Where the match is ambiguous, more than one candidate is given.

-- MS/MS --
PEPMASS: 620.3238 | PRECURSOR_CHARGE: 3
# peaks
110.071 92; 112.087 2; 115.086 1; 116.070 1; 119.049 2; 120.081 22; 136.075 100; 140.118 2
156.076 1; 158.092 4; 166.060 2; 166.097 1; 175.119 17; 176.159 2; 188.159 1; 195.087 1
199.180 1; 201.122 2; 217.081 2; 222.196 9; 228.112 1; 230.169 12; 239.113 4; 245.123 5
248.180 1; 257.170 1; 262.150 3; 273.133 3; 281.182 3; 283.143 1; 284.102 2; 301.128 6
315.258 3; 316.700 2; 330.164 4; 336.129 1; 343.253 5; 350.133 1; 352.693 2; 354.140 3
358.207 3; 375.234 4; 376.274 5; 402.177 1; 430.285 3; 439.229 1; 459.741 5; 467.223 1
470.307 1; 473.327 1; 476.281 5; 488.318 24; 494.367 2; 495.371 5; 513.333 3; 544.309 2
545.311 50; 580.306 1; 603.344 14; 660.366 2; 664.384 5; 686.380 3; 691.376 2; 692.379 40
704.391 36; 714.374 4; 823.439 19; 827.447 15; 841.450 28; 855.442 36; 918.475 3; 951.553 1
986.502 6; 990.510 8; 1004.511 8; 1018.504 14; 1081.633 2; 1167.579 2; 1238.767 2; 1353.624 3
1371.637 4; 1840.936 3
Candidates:
- [TMT6plex]-LSDFYYHTDILSR 99%
PTMs: a TMT 6/10/11-plex tag on the N-terminus
Chemical formula: C83[13C]4H128N19[15N]O25
Monoisotopic mass: 1857.9464 Da
Mass error: +1.7 ppm
Share of listed intensity explained: 88%
Bond coverage: 12 of 12
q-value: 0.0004
Observed mass: 1857.950 Da
Order not shown by the fragments: none
Assigned peaks: 110.071 (imm H), 112.087 (imm R-NH3), 120.081 (imm F), 136.075 (imm Y), 158.092 (y1-NH3), 175.119 (y1), 201.122 (internal LS), 217.081 (internal TD), 230.169 (tag ion), 239.113 (internal HT), 245.123 (y2-NH3), 262.150 (y2), 273.133 (internal YH-CO), 301.128 (internal YH), 315.258 (a1), 330.164 (internal TDI), 336.129 (internal HTD-H2O), 343.253 (b1), 350.133 (internal SDF), 354.140 (internal HTD), 358.207 (y3-NH3), 375.234 (y3), 402.177 (internal YHT), 430.285 (b2), 467.223 (internal HTDI), 470.307 (y4-H2O), 488.318 (y4), 545.311 (b3), 603.344 (y5), 664.384 (a4), 686.380 (y6-H2O), 692.379 (b4), 704.391 (y6), 823.439 (y7-H2O), 827.447 (a5), 841.450 (y7), 855.442 (b5), 986.502 (y8-H2O), 990.510 (a6), 1004.511 (y8), 1018.504 (b6), 1167.579 (y9), 1353.624 (b9-H2O), 1371.637 (b9)

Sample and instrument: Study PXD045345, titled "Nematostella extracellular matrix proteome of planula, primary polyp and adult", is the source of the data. Taxonomy: Nematostella vectensis. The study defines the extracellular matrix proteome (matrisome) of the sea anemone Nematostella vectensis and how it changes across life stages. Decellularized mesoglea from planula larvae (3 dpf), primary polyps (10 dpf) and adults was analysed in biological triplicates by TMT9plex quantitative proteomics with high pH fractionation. Sample details: material: decellularized mesoglea (extracellular matrix). Proteins were subjected to digestion with trypsin. Acquisition was done on Q Exactive.